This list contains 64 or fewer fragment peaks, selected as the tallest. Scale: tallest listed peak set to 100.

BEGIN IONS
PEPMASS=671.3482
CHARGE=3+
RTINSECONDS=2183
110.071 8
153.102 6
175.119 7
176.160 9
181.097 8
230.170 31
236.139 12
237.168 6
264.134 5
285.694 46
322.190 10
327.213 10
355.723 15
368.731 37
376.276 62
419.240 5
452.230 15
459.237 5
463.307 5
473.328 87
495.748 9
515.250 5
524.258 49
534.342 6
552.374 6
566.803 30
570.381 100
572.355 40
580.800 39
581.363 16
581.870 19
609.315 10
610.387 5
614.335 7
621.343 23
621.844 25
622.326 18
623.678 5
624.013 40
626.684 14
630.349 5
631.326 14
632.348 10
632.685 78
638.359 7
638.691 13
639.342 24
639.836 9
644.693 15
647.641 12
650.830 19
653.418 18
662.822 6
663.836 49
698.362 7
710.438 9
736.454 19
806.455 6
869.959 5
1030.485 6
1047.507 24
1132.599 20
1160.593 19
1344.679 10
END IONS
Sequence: [+229.1629]-RQEMESGITT[+79.9663]PPK[+229.1629]
How sure: 99%
Formula: C77[13C]8H145N20[15N]2O29PS
Theoretical neutral mass: 2011.0215 Da
Precursor mass error: +0.6 ppm
Share of listed intensity explained: 48%
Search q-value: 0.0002
Protein match: Neurofibromin (Nf1, Q04690)
Taxon: Mus musculus
Neutral mass: 2011.023 Da
Order taken from the database: R1-E3, M4-E5
Peak assignments: 230.17 -> tag ion | 237.17 -> y2^2+ | 285.69 -> y3^2+ | 322.19 -> b3^2+ | 327.21 -> y4-H3PO4^2+ | 376.28 -> y1 | 452.23 -> b5^2+ | 473.33 -> y2 | 495.75 -> b6^2+ | 515.25 -> b7-H2O^2+ | 524.26 -> b7^2+ | 552.37 -> y3-H2O | 570.38 -> y3 | 580.80 -> b8^2+ | 631.33 -> b9^2+ | 638.69 -> p-H3PO4^3+ | 653.42 -> y4-H3PO4 | 1030.49 -> b7-NH3 | 1047.51 -> b7 | 1132.60 -> a8 | 1160.59 -> b8 | 1344.68 -> b10-H3PO4

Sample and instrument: Organism(s): Mus musculus. The sample: material: liver; extract: phosphopeptides (IMAC enrichment). Peptides were generated by digestion with trypsin. The instrument in this experiment was Q Exactive Plus; ions were fragmented by HCD.